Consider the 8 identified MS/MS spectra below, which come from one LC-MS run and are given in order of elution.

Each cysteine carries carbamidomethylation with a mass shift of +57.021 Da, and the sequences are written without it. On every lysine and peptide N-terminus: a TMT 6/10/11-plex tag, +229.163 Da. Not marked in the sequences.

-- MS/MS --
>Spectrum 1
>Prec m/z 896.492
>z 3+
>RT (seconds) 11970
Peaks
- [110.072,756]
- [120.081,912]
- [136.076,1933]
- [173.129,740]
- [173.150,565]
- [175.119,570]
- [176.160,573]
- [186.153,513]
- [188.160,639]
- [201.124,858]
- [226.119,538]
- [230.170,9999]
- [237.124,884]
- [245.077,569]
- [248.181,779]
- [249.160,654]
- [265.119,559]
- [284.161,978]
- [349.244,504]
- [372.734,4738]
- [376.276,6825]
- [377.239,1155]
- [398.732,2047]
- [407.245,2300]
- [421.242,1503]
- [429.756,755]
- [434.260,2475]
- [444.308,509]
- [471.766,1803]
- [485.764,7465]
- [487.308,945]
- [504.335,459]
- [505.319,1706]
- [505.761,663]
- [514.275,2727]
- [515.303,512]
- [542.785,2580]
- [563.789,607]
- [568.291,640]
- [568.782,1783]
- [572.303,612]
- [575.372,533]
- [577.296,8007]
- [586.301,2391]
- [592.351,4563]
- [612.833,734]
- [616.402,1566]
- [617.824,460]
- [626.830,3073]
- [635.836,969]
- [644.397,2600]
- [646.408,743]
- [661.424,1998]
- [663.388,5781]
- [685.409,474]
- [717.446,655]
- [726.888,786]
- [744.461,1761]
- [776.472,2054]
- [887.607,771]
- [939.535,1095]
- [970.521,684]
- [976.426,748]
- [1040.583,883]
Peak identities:
* 120.081 = immonium F
* 136.076 = immonium Y
* 230.170 = intact tag
* 349.244 = a1
* 376.276 = y1
* 377.239 = b1
* 434.260 = b2
* 487.308 = y2-H2O
* 505.319 = y2
* 592.351 = y3
* 616.402 = a4
* 644.397 = b4
* 663.388 = y4
* 776.472 = y5
* 939.535 = y6
* 970.521 = b7-CH4SO
* 1040.583 = y7
Candidate: FGPIM(+15.99)NEGGSVLSLTYIASEK - 90%
Modifications: oxidation on M5
Precursor neutral mass: 2686.454 Da

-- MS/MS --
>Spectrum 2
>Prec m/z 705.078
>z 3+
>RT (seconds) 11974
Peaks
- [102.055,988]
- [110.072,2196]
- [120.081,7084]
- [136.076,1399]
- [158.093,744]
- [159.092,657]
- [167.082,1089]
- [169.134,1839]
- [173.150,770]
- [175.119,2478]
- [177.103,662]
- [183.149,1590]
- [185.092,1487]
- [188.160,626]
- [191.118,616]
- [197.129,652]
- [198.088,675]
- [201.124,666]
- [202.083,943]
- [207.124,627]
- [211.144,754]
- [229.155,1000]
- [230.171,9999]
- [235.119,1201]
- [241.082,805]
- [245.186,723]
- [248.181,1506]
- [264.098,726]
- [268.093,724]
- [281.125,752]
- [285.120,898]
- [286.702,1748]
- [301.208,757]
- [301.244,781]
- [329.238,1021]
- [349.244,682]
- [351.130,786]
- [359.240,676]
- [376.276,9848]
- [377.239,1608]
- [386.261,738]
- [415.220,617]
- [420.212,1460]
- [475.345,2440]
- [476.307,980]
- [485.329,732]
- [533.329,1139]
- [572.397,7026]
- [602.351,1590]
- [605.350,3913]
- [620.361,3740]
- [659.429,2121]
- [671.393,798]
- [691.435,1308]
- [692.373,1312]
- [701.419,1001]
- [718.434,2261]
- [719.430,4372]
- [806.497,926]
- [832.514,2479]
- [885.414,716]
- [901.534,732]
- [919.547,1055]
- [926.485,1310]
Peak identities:
* 120.081 = immonium F
* 167.082 = int. SP-H2O
* 169.134 = int. PV-CO
* 185.092 = int. SP
* 197.129 = int. PV
* 201.124 = int. IS
* 202.083 = int. SN
* 230.171 = intact tag
* 286.702 = y3²⁺
* 301.244 = a1
* 329.238 = b1
* 376.276 = y1
* 386.261 = b2
* 475.345 = y2
* 533.329 = b3
* 572.397 = y3
* 602.351 = b4-H2O
* 620.361 = b4
* 659.429 = y4
* 691.435 = a5
* 701.419 = b5-H2O
* 719.430 = b5
* 806.497 = y5
* 832.514 = b6
* 901.534 = b7-H2O
* 919.547 = b7
Candidate: VGFSVISNTTAFSPVK picked at isotope +1 - 99%
Modifications: only the fixed ones
Source protein: UTP-monosaccharide-1-phosphate uridylyltransferase (EMIHUDRAFT_427850, R1DEG8)
Taxon: Emiliania huxleyi
Precursor neutral mass: 2112.212 Da (M+1 peak)

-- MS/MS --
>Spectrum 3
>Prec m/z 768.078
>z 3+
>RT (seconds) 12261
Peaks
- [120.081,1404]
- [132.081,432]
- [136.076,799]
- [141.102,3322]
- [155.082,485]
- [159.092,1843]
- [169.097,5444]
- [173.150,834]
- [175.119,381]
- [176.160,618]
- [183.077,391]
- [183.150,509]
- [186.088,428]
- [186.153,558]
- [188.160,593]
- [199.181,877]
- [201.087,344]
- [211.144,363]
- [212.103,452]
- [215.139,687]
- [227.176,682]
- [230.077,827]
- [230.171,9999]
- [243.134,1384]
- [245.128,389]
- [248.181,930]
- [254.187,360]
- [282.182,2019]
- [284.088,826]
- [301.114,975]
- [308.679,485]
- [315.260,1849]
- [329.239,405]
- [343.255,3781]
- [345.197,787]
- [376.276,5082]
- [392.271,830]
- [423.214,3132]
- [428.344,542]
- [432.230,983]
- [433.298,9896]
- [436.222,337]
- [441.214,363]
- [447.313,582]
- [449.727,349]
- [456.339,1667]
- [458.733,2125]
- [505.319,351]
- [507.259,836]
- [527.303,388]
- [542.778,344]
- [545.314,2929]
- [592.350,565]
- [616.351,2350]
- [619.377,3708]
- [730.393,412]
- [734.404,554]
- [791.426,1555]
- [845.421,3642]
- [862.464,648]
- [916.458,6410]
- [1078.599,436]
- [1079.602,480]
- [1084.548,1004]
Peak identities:
* 141.102 = int. AP-CO
* 159.092 = immonium W
* 169.097 = int. AP
* 183.077 = int. EA-H2O
* 186.088 = int. AN
* 199.181 = int. LL-CO
* 201.087 = int. EA
* 215.139 = int. LE-CO
* 227.176 = int. LL
* 230.077 = int. ND
* 230.171 = intact tag
* 243.134 = int. LE
* 282.182 = int. PAL
* 301.114 = int. AND
* 345.197 = b1
* 376.276 = y1
* 432.230 = b2
* 433.298 = y2
* 527.303 = b3-H2O
* 545.314 = b3
* 616.351 = b4
* 619.377 = y3
* 730.393 = b5
* 734.404 = y4
* 791.426 = y5
* 845.421 = b6
* 862.464 = y6
* 916.458 = b7
* 1084.548 = b9
Candidate: DSLANDAPALLEAGDWGK picked at isotope +1 - 99%
Modifications: only the fixed ones
Precursor neutral mass: 2301.212 Da (M+1 peak)

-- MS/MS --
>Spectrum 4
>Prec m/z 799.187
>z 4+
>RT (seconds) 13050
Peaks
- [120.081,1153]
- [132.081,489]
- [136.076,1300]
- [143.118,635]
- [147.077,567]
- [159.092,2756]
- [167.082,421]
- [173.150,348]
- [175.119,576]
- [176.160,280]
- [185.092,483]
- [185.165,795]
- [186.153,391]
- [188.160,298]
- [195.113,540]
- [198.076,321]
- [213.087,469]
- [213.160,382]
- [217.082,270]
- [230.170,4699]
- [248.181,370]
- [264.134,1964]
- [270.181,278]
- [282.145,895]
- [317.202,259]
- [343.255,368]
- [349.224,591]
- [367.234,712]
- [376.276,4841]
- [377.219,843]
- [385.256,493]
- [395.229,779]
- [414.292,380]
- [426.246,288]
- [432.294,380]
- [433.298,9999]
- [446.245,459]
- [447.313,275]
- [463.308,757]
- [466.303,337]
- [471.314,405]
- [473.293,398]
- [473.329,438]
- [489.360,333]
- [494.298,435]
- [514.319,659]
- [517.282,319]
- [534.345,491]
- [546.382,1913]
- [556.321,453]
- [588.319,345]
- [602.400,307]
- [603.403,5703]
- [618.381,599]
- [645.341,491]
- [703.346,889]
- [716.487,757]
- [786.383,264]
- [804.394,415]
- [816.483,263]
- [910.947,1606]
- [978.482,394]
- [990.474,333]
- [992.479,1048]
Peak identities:
* 136.076 = immonium Y
* 159.092 = immonium W
* 167.082 = int. PS-H2O
* 185.092 = int. PS
* 185.165 = int. IV-CO
* 195.113 = int. PP
* 213.160 = int. IV
* 217.082 = int. DT
* 230.170 = intact tag
* 264.134 = int. PPS-H2O
* 270.181 = int. VLG
* 282.145 = int. PPS
* 317.202 = b1
* 376.276 = y1
* 395.229 = int. PPSI
* 433.298 = y2
* 446.245 = b2
* 473.293 = int. DK
* 494.298 = int. PPSIV
* 517.282 = b3
* 546.382 = y3
* 588.319 = b4
* 603.403 = y4
* 645.341 = int. GDKD
* 703.346 = b5
* 716.487 = y5
* 786.383 = b6-H2O
* 804.394 = b6
* 910.947 = b12²⁺
* 990.474 = b7
* 992.479 = b13²⁺
Candidate: SEAADTWWGDKDYPPSIVLGIGK picked at isotope +1 - 99%
Modifications: only the fixed ones
Source protein: Uncharacterized protein (EMIHUDRAFT_465301, R1BKA6)
Taxon: Emiliania huxleyi
Precursor neutral mass: 3192.719 Da (M+1 peak)

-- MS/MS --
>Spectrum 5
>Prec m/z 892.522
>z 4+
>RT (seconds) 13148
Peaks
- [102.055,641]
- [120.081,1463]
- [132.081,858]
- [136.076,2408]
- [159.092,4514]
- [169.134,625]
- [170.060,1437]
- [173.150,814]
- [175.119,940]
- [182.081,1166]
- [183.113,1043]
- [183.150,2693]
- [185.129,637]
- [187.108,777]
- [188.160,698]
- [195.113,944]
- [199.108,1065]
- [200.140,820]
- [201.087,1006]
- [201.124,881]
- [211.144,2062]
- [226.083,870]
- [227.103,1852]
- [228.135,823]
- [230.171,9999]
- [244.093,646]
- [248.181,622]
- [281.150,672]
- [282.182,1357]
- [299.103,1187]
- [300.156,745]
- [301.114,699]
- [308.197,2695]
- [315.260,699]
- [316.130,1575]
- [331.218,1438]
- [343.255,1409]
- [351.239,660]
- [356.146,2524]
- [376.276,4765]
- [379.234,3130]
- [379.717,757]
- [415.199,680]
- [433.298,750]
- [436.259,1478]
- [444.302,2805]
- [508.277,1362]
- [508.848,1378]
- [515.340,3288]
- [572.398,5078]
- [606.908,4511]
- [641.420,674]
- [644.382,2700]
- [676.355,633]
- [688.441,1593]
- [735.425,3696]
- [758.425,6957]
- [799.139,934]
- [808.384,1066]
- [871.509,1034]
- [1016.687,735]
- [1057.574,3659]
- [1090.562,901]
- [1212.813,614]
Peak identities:
* 102.055 = immonium E
* 136.076 = immonium Y
* 230.171 = intact tag
* 282.182 = int. PLA
* 300.156 = int. IAD
* 301.114 = int. GQD
* 308.197 = int. LPP
* 331.218 = b1
* 376.276 = y1
* 379.234 = int. PPLA
* 444.302 = b2
* 508.277 = int. PPLAE
* 508.848 = y5²⁺
* 515.340 = b3
* 572.398 = y3
* 606.908 = y7²⁺
* 641.420 = int. PVSK
* 644.382 = b4
* 688.441 = y8²⁺
* 758.425 = b5
* 799.139 = y18³⁺
* 871.509 = b6
* 1016.687 = y5
* 1057.574 = b8
* 1212.813 = y7
Candidate: TIAENIADLPPLAEGQDVIYPVSKPVK picked at isotope +2 - 99%
Modifications: only the fixed ones
Precursor neutral mass: 3566.059 Da (M+2 peak)

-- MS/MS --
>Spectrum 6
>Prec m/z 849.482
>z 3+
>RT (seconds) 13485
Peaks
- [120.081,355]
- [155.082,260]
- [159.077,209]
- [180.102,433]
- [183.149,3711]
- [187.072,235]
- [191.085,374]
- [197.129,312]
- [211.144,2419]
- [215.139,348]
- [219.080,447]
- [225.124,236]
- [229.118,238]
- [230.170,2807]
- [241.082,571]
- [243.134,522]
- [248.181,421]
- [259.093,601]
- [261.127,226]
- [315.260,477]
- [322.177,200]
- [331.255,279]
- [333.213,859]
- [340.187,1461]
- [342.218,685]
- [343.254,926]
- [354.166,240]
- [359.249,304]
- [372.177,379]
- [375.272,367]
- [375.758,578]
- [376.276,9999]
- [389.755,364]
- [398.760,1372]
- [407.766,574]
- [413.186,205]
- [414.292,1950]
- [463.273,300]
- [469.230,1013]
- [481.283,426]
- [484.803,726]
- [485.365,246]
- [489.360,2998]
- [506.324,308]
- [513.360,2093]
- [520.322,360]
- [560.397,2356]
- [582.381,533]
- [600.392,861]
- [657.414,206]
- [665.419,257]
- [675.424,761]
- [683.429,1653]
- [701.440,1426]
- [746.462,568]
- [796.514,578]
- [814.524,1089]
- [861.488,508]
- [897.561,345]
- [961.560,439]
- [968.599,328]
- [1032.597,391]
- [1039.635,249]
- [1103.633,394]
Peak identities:
* 159.077 = int. DA-CO
* 183.149 = int. PL-CO
* 187.072 = int. DA
* 191.085 = int. M(+15.99)A-CO
* 197.129 = int. TL-H2O
* 211.144 = int. PL
* 215.139 = int. TL
* 219.080 = int. M(+15.99)A
* 225.124 = int. LE-H2O
* 229.118 = int. LD
* 230.170 = intact tag
* 241.082 = int. EE-H2O
* 243.134 = int. LE
* 259.093 = int. EE
* 261.127 = int. LM(+15.99)
* 315.260 = a1
* 322.177 = int. PLE-H2O
* 340.187 = int. PLE
* 343.254 = b1
* 354.166 = int. LEE-H2O
* 359.249 = y1-NH3
* 372.177 = int. LEE
* 376.276 = y1
* 414.292 = b2
* 469.230 = int. PLEE
* 485.365 = a3
* 489.360 = y2
* 513.360 = b3
* 560.397 = y3
* 582.381 = b4-H2O
* 600.392 = b4
* 657.414 = y4-H2O
* 675.424 = y4
* 683.429 = b5-H2O
* 701.440 = b5
* 746.462 = y5
* 796.514 = b6-H2O
* 814.524 = b6
* 861.488 = y6
* 897.561 = b7-CH4SO
* 961.560 = b7
* 968.599 = b8-CH4SO
* 1032.597 = b8
* 1039.635 = b9-CH4SO
* 1103.633 = b9
Candidate: LAVSTLM(+15.99)AAPLEELDADAIK picked at isotope +1 - 99%
Modifications: oxidation on M7
Precursor neutral mass: 2545.424 Da (M+1 peak)

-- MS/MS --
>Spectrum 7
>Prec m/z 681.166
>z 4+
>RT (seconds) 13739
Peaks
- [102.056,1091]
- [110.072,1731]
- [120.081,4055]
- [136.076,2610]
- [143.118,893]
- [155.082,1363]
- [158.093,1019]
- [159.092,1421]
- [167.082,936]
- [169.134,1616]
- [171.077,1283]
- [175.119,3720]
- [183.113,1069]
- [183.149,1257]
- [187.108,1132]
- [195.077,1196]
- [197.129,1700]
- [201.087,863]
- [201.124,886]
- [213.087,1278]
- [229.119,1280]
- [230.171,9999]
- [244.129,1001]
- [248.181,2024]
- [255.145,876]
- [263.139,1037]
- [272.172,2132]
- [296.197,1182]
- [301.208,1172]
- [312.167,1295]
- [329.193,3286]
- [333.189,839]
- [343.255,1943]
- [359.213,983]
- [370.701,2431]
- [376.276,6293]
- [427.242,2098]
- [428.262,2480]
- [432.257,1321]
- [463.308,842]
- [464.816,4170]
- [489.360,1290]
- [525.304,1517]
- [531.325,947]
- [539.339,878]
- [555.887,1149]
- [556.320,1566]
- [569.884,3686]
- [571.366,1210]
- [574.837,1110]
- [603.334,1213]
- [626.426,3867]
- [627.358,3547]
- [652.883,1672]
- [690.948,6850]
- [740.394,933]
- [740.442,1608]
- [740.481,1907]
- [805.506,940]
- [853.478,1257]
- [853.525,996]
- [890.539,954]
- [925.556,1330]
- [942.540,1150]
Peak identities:
* 102.056 = immonium E
* 158.093 = y1-NH3
* 175.119 = y1
* 230.171 = intact tag
* 255.145 = y2-NH3
* 272.172 = y2
* 312.167 = y3-NH3
* 329.193 = y3
* 343.255 = b1
* 428.262 = y4
* 464.816 = b4²⁺
* 556.320 = y5
* 569.884 = b6²⁺
* 571.366 = b3
* 626.426 = b7²⁺
* 627.358 = y6
* 690.948 = b8²⁺
* 740.442 = y7
* 740.481 = b9²⁺
* 853.525 = y8
* 925.556 = b13-H2O²⁺
Candidate: LVEKPLLEVETSALLAQVGPR picked at isotope +1 - 99%
Modifications: only the fixed ones
Source protein: Membrane insertase YidC/Oxa/ALB C-terminal domain-containing protein (EMIHUDRAFT_417071, R1B8J6)
Taxon: Emiliania huxleyi
Precursor neutral mass: 2720.635 Da (M+1 peak)

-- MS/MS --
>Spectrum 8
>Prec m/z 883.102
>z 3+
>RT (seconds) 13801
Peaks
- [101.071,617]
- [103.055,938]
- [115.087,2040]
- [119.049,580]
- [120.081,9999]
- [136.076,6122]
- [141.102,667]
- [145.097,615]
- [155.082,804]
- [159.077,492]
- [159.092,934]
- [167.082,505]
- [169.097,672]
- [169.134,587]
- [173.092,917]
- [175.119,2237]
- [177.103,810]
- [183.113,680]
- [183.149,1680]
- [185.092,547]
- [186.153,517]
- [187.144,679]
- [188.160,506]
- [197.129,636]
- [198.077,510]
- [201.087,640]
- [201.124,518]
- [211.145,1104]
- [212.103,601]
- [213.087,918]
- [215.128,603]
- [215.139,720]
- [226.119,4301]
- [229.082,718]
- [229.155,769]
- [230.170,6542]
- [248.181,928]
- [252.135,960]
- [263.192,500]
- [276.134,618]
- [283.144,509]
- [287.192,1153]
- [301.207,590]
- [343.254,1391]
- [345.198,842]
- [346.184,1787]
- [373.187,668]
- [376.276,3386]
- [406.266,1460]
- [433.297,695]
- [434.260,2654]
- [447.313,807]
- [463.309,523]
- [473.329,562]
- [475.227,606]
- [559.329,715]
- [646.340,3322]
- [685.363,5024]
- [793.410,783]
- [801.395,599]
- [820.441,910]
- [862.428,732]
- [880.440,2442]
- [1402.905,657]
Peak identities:
* 101.071 = immonium Q
* 120.081 = immonium F
* 136.076 = immonium Y
* 167.082 = int. SP-H2O
* 175.119 = y1
* 183.149 = int. PL-CO
* 185.092 = int. SP
* 211.145 = int. PL
* 213.087 = int. PD
* 226.119 = int. PQ
* 230.170 = intact tag
* 276.134 = int. QF
* 287.192 = b1
* 346.184 = y3
* 373.187 = int. PQF
* 406.266 = a2
* 434.260 = b2
* 475.227 = y4
* 646.340 = b4
* 685.363 = y6
* 793.410 = b5
* 862.428 = b6-H2O
* 880.440 = b6
Candidate: GFPDFSPQFYGFQVDPLEGNR picked at isotope +1 - 90%
Modifications: only the fixed ones
Precursor neutral mass: 2646.284 Da (M+1 peak)

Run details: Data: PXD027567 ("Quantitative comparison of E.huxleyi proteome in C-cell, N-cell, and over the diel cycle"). The sample material stems from Emiliania huxleyi. Proteins were subjected to digestion with trypsin. Tandem mass spectra were obtained on Q Exactive HF by means of HCD fragmentation.